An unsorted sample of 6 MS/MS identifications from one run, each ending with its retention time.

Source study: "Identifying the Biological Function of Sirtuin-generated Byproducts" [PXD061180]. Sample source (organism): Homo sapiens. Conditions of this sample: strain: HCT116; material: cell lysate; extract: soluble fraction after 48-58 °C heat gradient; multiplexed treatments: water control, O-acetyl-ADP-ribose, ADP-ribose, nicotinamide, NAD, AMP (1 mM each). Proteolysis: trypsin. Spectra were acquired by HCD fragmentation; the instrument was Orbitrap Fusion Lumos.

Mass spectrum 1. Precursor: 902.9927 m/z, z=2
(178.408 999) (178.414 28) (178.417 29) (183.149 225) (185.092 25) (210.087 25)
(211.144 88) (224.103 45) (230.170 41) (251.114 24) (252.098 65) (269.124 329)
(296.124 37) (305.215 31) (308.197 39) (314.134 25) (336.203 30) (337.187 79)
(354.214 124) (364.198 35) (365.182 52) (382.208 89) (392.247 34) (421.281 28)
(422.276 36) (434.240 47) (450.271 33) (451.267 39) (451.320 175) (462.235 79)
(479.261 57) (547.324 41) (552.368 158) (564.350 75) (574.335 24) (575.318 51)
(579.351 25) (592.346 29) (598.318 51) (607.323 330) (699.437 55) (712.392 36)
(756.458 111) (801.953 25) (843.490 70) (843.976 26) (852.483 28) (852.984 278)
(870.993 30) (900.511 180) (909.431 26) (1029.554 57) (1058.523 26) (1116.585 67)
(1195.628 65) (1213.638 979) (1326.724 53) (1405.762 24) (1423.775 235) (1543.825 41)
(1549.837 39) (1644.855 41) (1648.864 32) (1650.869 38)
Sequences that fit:
- NGPLPIPSEGSGFTK(+304.21) (almost certain)
Fragment matches:
451.320	y1
552.368	y2
699.437	y3
756.458	y4
843.490	y5
900.511	y6
1029.554	y7
1116.585	y8
1213.638	y9
607.323	y9++
1326.724	y10
1423.775	y11
712.392	y11++
269.124	b3
382.208	b4
479.261	b5
592.346	b6
1195.628	y9-H2O
598.318	y9-H2O++
1405.762	y11-H2O
251.114	b3-H2O
252.098	b3-NH3
364.198	b4-H2O
365.182	b4-NH3
462.235	b5-NH3
574.335	b6-H2O
575.318	b6-NH3
354.214	a4
451.267	a5
564.350	a6
183.149	internal PL-CO
185.092	internal PS
211.144	internal PL
296.124	internal PSE-H2O
308.197	internal PLP
314.134	internal PSE
421.281	internal PLPI
305.215	intact tag
RT (min): 50.7

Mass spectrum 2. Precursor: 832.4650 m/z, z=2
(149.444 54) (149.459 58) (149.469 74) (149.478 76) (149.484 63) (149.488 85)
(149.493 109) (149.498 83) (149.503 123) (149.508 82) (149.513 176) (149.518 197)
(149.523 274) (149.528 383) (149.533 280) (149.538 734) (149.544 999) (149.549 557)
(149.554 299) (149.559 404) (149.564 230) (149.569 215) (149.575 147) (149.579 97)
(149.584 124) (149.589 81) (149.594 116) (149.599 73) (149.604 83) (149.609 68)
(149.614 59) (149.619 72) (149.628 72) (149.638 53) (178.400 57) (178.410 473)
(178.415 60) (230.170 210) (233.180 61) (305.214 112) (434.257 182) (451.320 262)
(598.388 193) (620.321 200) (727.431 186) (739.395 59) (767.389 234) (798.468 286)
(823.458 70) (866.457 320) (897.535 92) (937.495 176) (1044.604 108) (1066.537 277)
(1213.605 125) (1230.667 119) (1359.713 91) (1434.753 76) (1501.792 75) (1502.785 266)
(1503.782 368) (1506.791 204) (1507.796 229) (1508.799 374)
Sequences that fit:
- (+304.21)-EGEFVAQ(+0.98)FK(+304.21) (almost certain)
Fragment matches:
451.320	y1
598.388	y2
727.431	y3
798.468	y4
897.535	y5
1044.604	y6
1230.667	y8
434.257	b1
620.321	b3
767.389	b4
866.457	b5
937.495	b6
1066.537	b7
1213.605	b8
739.395	a4
823.458	p-H2O++
305.214	intact tag
RT (min): 51.9

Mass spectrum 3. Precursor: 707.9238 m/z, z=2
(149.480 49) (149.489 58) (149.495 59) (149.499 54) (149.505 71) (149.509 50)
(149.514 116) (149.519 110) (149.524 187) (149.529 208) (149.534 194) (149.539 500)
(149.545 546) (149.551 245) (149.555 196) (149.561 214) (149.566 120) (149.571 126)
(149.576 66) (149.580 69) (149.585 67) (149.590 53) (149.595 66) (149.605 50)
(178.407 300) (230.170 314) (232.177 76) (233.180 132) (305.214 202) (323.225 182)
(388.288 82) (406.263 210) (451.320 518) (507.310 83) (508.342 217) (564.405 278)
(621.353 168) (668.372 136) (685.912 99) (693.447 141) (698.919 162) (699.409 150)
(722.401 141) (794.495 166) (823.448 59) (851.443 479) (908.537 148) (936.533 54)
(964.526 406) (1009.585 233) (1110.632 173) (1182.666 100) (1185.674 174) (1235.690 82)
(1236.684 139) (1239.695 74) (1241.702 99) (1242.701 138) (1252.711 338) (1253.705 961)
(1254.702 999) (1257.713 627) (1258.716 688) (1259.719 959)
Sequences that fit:
- (+304.21)-TTNTELK(+304.21) (almost certain)
Fragment matches:
451.320	y1
564.405	y2
693.447	y3
794.495	y4
908.537	y5
1009.585	y6
406.263	b1
507.310	b2
621.353	b3
722.401	b4
851.443	b5
964.526	b6
823.448	a5
936.533	a6
698.919	p-H2O++
699.409	p-NH3++
305.214	intact tag
RT (min): 12.3

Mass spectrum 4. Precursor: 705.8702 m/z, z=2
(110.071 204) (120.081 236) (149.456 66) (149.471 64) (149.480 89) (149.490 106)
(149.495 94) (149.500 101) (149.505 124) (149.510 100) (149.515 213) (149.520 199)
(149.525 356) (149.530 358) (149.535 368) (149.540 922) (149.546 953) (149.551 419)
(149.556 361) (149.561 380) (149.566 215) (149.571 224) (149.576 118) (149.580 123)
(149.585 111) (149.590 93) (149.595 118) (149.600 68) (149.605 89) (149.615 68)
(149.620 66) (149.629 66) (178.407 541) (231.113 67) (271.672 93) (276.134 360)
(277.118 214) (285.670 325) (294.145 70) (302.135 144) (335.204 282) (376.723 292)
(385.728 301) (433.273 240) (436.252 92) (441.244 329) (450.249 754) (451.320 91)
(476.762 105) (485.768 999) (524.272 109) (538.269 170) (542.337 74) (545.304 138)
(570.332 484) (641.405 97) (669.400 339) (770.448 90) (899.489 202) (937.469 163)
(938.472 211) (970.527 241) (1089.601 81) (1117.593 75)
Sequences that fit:
- (+304.21)-QHVTEAFQF (almost certain)
Fragment matches:
294.145	y2
433.273	b1
570.332	b2
669.400	b3
770.448	b4
385.728	b4++
899.489	b5
450.249	b5++
970.527	b6
485.768	b6++
1117.593	b7
276.134	y2-H2O
277.118	y2-NH3
376.723	b4-H2O++
441.244	b5-H2O++
476.762	b6-H2O++
542.337	a2
641.405	a3
1089.601	a7
302.135	internal TEA
110.071	imm(H)
120.081	imm(F)
RT (min): 39.9

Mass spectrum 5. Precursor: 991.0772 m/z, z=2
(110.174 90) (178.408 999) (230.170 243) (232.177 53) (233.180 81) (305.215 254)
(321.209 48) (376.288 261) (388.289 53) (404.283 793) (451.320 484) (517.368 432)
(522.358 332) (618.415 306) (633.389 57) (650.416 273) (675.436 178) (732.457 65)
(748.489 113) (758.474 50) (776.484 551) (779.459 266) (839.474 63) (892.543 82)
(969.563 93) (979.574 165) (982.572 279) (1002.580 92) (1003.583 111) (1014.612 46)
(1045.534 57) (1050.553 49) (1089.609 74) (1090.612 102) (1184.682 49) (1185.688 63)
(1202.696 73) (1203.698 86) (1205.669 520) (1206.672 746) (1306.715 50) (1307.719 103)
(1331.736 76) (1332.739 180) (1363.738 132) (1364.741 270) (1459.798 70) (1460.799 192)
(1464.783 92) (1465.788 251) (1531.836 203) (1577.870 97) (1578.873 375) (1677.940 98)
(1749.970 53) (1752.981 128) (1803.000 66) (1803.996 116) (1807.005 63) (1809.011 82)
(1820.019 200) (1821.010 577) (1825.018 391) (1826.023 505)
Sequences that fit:
- (+304.21)-VLTGTPESIEQAK(+304.21) (almost certain)
Fragment matches:
451.320	y1
522.358	y2
650.416	y3
779.459	y4
892.543	y5
979.574	y6
1205.669	y8
1306.715	y9
1363.738	y10
1464.783	y11
1577.870	y12
404.283	b1
517.368	b2
618.415	b3
675.436	b4
776.484	b5
1002.580	b7
1089.609	b8
1202.696	b9
1331.736	b10
1459.798	b11
633.389	y3-NH3
1090.612	y7-H2O
758.474	b5-H2O
1184.682	b9-H2O
376.288	a1
748.489	a5
982.572	p-NH3++
305.215	intact tag
1003.583	b7 isotope
1185.688	b9-H2O isotope
1203.698	b9 isotope
1206.672	y8 isotope
RT (min): 44.6

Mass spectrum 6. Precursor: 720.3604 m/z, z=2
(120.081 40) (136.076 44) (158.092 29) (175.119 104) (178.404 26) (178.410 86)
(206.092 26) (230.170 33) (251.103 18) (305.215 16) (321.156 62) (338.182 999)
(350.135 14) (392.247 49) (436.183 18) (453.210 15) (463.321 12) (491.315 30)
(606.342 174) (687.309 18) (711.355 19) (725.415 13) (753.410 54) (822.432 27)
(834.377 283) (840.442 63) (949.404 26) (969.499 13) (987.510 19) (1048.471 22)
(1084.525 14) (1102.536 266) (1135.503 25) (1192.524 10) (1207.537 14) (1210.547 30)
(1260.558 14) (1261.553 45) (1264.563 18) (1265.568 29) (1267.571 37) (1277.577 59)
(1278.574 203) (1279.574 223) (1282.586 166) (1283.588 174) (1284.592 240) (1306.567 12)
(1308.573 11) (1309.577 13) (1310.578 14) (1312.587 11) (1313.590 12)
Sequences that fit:
- (+304.21)-SVDFSFDYR (almost certain)
Fragment matches:
175.119	y1
338.182	y2
453.210	y3
687.309	y5
834.377	y6
949.404	y7
1048.471	y8
392.247	b1
491.315	b2
606.342	b3
753.410	b4
840.442	b5
987.510	b6
1102.536	b7
158.092	y1-NH3
321.156	y2-NH3
436.183	y3-NH3
822.432	b5-H2O
969.499	b6-H2O
1084.525	b7-H2O
463.321	a2
725.415	a4
711.355	p-H2O++
350.135	internal DFS
120.081	imm(F)
136.076	imm(Y)
305.215	intact tag
RT (min): 47.4